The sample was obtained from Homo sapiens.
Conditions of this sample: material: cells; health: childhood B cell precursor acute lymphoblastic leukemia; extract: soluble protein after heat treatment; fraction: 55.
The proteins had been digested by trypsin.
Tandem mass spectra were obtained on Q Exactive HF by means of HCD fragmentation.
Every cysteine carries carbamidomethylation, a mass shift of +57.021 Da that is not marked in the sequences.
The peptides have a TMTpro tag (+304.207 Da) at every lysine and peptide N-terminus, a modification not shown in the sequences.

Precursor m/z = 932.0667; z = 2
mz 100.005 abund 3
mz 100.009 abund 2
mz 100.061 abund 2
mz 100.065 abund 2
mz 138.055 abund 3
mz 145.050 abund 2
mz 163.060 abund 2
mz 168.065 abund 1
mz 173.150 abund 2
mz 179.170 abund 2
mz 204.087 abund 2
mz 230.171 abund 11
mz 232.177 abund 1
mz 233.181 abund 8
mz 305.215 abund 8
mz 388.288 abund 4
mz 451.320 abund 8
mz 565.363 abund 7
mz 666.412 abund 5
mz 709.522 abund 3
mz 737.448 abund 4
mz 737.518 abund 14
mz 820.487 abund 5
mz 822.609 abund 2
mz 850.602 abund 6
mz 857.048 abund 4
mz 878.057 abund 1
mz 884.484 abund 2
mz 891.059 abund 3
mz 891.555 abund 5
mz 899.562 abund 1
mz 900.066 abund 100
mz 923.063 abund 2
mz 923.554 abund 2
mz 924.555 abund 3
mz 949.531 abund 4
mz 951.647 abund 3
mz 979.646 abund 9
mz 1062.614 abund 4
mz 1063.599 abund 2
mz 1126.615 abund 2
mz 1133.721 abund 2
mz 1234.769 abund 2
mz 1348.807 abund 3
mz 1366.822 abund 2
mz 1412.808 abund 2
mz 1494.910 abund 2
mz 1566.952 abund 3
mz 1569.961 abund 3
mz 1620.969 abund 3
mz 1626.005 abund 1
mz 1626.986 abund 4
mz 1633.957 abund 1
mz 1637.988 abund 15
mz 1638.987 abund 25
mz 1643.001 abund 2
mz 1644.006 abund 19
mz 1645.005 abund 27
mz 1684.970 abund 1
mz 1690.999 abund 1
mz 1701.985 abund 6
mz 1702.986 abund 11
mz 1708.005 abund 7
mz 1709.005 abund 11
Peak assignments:
* 451.320 = y1 +K
* 565.363 = y2 +N
* 666.412 = y3 +T
* 737.448 = y4 +A
* 884.484 = y5 +M[Oxidation]
* 1126.615 = y7 +LE
* 737.518 = b1 +K
* 850.602 = b2 +L
* 979.646 = b3 +E
* 1412.808 = b7
* 820.487 = y5-CH4SO
* 949.531 = y6-CH4SO
* 1062.614 = y7-CH4SO
* 1133.721 = b5-CH4SO
* 1234.769 = b6-CH4SO
* 1348.807 = b7-CH4SO
* 709.522 = a1
* 822.609 = a2
* 951.647 = a3
* 900.066 = p-CH4SO++
* 923.063 = p-H2O++
* 923.554 = p-NH3++
* 305.215 = tag ion
Best candidate: KLEM[Oxidation]ATNK [firm]
Theoretical neutral mass: 1862.1117 Da | Precursor mass error: +3.8 ppm | Species: Homo sapiens | Order not shown by the fragments: none